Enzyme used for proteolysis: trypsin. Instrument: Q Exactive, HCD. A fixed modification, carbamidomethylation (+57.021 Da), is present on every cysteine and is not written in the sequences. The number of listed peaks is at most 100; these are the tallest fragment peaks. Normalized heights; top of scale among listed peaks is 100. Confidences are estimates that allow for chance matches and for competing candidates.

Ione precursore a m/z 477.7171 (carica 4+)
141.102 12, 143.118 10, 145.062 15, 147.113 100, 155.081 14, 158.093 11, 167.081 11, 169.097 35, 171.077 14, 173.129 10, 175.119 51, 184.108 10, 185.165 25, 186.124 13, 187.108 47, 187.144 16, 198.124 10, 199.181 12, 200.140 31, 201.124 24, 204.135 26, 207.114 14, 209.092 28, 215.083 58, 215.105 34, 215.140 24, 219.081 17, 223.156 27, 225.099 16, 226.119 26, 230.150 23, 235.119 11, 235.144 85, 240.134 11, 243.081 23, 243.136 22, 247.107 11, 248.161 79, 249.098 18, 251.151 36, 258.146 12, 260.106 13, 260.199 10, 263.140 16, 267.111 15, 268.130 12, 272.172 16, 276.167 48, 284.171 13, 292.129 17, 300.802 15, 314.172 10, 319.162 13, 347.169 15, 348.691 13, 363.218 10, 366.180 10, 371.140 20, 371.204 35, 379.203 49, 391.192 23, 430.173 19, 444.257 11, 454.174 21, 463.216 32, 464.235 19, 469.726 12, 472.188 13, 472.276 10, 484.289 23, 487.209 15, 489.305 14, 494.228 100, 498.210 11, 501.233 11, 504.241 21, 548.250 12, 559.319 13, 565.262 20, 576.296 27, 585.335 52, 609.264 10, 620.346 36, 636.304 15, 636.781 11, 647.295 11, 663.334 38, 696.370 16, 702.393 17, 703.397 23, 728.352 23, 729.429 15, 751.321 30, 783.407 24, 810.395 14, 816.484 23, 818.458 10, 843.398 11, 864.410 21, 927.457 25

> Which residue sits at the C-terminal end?
K = lysine.

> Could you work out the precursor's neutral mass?
A neutral mass of 1906.839 Da follows from (m/z − 1.00728) × 4.

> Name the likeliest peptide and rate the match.
NKEDQYEHLDAADMTK
Probability correct: 99%
Could also be: none in contention

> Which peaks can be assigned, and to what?
147.113 = y1 | 226.119 = b2-NH3 | 230.150 = y2-H2O | 248.161 = y2 | 366.180 = internal HLD | 379.203 = y3 | 430.173 = internal YEH | 487.209 = b4 | 494.228 = y4 | 501.233 = y9++ | 565.262 = y5 | 636.304 = y6 | 636.781 = b10++ | 647.295 = y11++ | 751.321 = y7 | 864.410 = y8

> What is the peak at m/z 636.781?
m/z 636.781 represents b10++, namely the first 10 residues (NKEDQYEHLD), charge 2+.

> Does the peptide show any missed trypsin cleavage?
Yes; the enzyme missed 1, after K2.

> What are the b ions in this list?
b4 and b10.

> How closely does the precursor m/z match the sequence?
The calculated m/z comes out at 477.7165, for an error of +1.4 ppm.